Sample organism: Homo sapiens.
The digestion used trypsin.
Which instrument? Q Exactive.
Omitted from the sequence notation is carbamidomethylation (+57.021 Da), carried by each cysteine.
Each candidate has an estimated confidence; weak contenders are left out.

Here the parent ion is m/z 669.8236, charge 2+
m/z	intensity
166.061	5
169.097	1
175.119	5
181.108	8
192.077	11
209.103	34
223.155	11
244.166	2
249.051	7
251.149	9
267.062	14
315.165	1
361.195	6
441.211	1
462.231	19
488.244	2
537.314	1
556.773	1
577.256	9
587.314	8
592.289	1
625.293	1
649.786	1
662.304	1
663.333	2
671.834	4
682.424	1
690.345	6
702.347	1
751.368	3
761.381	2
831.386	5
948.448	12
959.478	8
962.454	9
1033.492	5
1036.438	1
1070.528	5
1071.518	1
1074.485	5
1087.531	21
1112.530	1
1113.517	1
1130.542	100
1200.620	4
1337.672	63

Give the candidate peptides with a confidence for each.
AHPASNAIDGTER
Certainty: 99%

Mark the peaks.
- 175.12: y1
- 462.23: y4
- 577.26: y5
- 690.35: y6
- 761.38: y7
- 962.45: y9
- 1033.49: y10
- 1130.54: y11
- 209.10: b2
- 1112.53: y11-H2O
- 1113.52: y11-NH3
- 556.77: y11-H2O(2+)
- 625.29: y12-H2O(2+)
- 181.11: a2
- 169.10: internal-PA
- 441.21: internal-PASNA

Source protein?
Laminin subunit alpha-5 (LAMA5, O15230), residues 114 to 126.